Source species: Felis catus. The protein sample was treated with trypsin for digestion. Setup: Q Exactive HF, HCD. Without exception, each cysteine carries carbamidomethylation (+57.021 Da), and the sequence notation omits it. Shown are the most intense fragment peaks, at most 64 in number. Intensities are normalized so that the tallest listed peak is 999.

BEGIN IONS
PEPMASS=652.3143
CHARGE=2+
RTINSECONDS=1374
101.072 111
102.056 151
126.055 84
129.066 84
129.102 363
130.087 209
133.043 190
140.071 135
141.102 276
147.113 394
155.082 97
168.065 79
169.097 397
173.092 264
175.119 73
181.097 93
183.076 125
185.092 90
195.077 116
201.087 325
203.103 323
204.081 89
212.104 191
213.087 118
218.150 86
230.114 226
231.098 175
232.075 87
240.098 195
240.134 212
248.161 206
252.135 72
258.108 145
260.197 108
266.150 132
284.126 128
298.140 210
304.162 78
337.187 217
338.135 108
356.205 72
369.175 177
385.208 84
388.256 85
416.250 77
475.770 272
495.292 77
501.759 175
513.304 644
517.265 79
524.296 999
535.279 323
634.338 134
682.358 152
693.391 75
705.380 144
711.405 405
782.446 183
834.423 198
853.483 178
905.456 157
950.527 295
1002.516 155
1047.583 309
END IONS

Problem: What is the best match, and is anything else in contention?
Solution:
  EATPAEAVSAETK (90%)

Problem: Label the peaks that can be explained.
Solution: y1 147.11, y2 248.16, y5 535.28, y6 634.34, y7 705.38, y8 834.42, y9 905.46, y10 1002.52, y10^2 501.76, b2 201.09, y1-H2O 129.10, y1-NH3 130.09, y5-H2O 517.27, b2-H2O 183.08, b3-H2O 284.13, a1 102.06, a2 173.09, internal PAE 298.14, internal PAEA 369.18
Likely co-fragmented peptide: QEPPAAPTPPTAK, charge 2, m/z 652.85; its peaks: y2 218.15, b2 258.11, y4 416.25, y5 513.30, y7 711.41, y8 782.45, y9 853.48, y10 950.53, y11 1047.58